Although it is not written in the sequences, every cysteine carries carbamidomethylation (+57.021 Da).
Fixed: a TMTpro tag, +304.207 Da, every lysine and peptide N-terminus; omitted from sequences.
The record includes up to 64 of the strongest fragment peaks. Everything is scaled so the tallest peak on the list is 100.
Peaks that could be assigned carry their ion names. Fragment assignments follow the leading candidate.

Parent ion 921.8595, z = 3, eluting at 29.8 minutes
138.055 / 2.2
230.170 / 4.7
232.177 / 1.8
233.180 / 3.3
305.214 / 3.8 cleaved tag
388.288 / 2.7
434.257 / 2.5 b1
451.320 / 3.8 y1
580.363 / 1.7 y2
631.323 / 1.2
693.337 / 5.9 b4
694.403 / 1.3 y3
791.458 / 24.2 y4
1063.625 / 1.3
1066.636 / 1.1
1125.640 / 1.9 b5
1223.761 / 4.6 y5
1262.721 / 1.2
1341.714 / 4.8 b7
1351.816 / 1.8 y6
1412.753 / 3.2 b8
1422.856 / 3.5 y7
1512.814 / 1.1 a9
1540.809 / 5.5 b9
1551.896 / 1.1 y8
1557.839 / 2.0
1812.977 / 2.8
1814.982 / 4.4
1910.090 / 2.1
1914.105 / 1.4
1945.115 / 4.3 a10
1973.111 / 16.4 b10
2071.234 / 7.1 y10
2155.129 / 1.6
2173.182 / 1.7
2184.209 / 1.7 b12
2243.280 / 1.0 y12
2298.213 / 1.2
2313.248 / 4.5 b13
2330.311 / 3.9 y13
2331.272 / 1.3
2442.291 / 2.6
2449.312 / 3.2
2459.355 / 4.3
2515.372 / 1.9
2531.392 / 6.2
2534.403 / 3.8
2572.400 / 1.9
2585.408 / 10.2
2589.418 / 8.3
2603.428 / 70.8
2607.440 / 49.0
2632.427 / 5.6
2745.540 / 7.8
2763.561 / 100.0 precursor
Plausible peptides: {"ESGDKSEAQKPNEK": 0.99}
Modifications: only the fixed ones
Chemical formula: C94[13C]28H203N23[15N]8O39
Theoretical neutral mass: 2762.5557 Da
Mass error: +0.4 ppm
Share of listed intensity explained: 50%
Cleavages seen: 12 of 13
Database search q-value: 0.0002
Source protein: Hypoxia up-regulated protein 1 (Hyou1, Q63617)
Residues: 656-669
Protein's organism: Rattus norvegicus
Measured neutral mass: 2762.557 Da
Stretches of unproven order: G3-D4

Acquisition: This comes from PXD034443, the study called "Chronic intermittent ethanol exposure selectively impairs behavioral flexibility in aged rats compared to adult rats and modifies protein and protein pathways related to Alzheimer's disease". This one is from Rattus norvegicus. Recorded for this sample: material: hippocampus; time: aged (70 weeks old at start); tmt mix: ethanol gavage and water gavage rats; fraction: 24. The sample was digested using trypsin. The instrument used was Q Exactive HF.